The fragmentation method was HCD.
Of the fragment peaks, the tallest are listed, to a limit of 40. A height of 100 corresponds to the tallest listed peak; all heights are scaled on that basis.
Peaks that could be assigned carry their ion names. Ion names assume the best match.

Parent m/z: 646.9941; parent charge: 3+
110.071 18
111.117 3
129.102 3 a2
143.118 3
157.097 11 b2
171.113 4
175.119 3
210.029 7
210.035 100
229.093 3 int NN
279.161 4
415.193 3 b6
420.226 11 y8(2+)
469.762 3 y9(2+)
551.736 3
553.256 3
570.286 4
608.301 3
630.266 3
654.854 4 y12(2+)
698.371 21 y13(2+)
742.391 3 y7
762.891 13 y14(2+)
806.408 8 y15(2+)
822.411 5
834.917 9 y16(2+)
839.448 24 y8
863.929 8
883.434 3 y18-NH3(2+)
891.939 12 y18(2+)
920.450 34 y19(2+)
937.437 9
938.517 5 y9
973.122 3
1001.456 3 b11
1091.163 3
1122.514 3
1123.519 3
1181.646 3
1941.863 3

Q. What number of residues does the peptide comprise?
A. The peptide has 20 residues.

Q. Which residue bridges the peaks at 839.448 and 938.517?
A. A residue mass of 99.068, that of valine (V), matches the observed gap of 99.069.

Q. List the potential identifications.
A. {"VGGGGSESQELVPRPGGNNK": "99%"}

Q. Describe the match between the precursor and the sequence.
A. Expected m/z 646.9924; deviation +2.6 ppm.